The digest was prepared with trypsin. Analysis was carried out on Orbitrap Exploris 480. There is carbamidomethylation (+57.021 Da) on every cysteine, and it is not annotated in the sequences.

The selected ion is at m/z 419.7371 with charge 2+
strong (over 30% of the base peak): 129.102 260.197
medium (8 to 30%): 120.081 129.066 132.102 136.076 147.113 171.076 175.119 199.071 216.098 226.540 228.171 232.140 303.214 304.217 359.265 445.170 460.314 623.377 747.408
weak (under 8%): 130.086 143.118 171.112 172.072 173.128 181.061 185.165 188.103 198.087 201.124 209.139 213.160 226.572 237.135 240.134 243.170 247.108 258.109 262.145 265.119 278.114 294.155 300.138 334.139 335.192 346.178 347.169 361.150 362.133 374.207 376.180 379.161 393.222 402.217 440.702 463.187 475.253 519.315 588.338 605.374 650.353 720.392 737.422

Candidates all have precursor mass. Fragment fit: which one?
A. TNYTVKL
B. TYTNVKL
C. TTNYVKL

Answer A: TNYTVKL. Matches among the b and y ions: 8 for A, 5 for B and 4 for C.

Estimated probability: 99%
Peak identities: y(1)+ (132.102); y(2)+ (260.197); y(3)+ (359.265); y(4)+ (460.314); y(5)+ (623.377); y(6)+ (737.422); b(2)+ (216.098); b(3)+ (379.161); y(2)-NH3+ (243.170); y(6)-NH3+ (720.392); b(2)-H2O+ (198.087); b(2)-NH3+ (199.071); b(3)-H2O+ (361.150); b(3)-NH3+ (362.133); b(4)-NH3+ (463.187); a(2)+ (188.103); imm. Y (136.076)